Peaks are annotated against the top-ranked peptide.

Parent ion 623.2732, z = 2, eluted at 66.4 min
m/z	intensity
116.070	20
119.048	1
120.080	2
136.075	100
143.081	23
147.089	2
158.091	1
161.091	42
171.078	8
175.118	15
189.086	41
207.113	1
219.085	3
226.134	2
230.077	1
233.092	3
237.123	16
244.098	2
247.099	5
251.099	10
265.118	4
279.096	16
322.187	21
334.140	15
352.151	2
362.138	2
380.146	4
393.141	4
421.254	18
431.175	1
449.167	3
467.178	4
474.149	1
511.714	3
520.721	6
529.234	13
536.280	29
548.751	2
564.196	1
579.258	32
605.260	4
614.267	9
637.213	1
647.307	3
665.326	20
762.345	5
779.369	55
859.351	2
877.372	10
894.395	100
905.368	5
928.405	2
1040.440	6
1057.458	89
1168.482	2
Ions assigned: 175.118 y1, 322.187 y2, 421.254 y3, 536.280 y4, 665.326 y5, 779.369 y6, 894.395 y7, 1057.458 y8, 529.234 y8^2, 189.086 b2, 352.151 b3, 467.178 b4, 158.091 y1-NH3, 762.345 y6-NH3, 877.372 y7-NH3, 1040.440 y8-NH3, 520.721 y8-NH3^2, 171.078 b2-H2O, 334.140 b3-H2O, 449.167 b4-H2O, 564.196 b5-NH3, 161.091 a2, 614.267 precursor-H2O^2, 230.077 internal DN, 237.123 internal TY-CO, 265.118 internal TY, 279.096 internal YD, 362.138 internal TYD-H2O, 380.146 internal TYD, 393.141 internal YDN, 474.149 internal DNED, 120.080 imm. F, 136.075 imm. Y
Potential peptides:
* STYDNEDVFR (0.99)
Elemental formula: C53H76N14O21; Calculated mass: 1244.5309 Da; Mass error: +0.7 ppm; Bonds covered: 8 of 9; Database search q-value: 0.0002; Source protein: GLOBIN domain-containing protein (HPBE_LOCUS7986, A0A183FL83); Observed mass: 1244.532 Da; Order not shown by the fragments: S1-T2

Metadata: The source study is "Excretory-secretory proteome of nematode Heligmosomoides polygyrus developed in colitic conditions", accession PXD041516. The specimen is from Heligmosomoides polygyrus bakeri. The study compares the excretory-secretory proteins of Heligmosomoides polygyrus bakeri fourth-stage larvae, males and females, that developed in mice with dextran sulphate sodium-induced colitis or in untreated control mice. Larvae were collected six days after infection, cultured by sex, and their secreted proteins identified by LC-MS/MS. The sample was digested using trypsin. Instrument of acquisition: LTQ Orbitrap Elite.